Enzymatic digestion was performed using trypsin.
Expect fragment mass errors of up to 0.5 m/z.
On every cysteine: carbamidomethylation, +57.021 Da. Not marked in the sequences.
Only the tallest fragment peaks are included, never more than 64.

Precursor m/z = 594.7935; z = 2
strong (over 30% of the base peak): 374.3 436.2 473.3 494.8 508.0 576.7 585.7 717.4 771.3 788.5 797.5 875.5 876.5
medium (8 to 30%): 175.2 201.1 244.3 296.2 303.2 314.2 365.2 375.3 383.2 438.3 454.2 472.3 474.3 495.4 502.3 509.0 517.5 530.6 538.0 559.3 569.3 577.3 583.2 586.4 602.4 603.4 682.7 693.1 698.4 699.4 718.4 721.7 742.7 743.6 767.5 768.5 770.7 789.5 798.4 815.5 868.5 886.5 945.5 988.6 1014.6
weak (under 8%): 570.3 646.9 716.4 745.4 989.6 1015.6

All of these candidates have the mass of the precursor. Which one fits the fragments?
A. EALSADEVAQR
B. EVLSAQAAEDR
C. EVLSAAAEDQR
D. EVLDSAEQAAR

A, peptide EALSADEVAQR. b and y ions matched to peaks: 19 for A, 5 for B, 6 for C and 3 for D.

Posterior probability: 99%
Explained peaks:
y1+ 175.2
y2+ 303.2
y3+ 374.3
y4+ 473.3
y5+ 602.4
y6+ 717.4
y7+ 788.5
y8+ 875.5
y8++ 438.3
y9+ 988.6
y9++ 494.8
b2+ 201.1
b3+ 314.2
b5+ 472.3
b7+ 716.4
b8+ 815.5
b9+ 886.5
b10+ 1014.6
b3-H2O+ 296.2
b4-H2O+ 383.2
b5-H2O+ 454.2
b6-H2O+ 569.3
b7-H2O+ 698.4
b8-H2O+ 797.5
b9-H2O+ 868.5
p-H2O++ 585.7
y3+ M+1 375.3
y4+ M+1 474.3
y5+ M+1 603.4
y6+ M+1 718.4
y7+ M+1 789.5
b8-H2O+ M+1 798.4
y8+ M+1 876.5
y9+ M+1 989.6
b10+ M+1 1015.6